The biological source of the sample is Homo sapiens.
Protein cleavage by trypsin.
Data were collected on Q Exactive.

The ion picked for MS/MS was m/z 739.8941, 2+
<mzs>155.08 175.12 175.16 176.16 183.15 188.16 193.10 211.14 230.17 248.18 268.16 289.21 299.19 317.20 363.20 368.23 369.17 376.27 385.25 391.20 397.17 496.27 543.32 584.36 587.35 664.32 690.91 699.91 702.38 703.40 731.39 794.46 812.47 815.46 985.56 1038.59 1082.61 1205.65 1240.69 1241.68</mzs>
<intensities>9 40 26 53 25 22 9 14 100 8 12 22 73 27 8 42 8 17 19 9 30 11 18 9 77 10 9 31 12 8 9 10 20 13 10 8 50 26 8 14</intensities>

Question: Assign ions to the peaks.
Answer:
175.12: y1
230.17: cleaved tag
268.16: internal-PGL
368.23: y3-NH3
369.17: a1
385.25: y3
397.17: b1
496.27: internal-PGLLD
587.35: y5
664.32: b4
690.91: precursor-H3PO4^2+
702.38: y6
794.46: b6-H3PO4
815.46: y7
985.56: y9
1082.61: y10

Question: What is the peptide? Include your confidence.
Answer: [TMT6plex]-S[Phospho]PGLLDTTPIR, probability 99%

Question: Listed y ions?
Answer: y1, y3, y5, y6, y7, y9 and y10.

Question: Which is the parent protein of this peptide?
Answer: Structure-specific endonuclease subunit SLX4 (SLX4, Q8IY92), residues 1469 to 1479.

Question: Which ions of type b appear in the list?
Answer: b1 and b4.

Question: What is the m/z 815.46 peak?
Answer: The peak at m/z 815.46 is y7: the last 7 residues (LDTTPIR), charge 1+.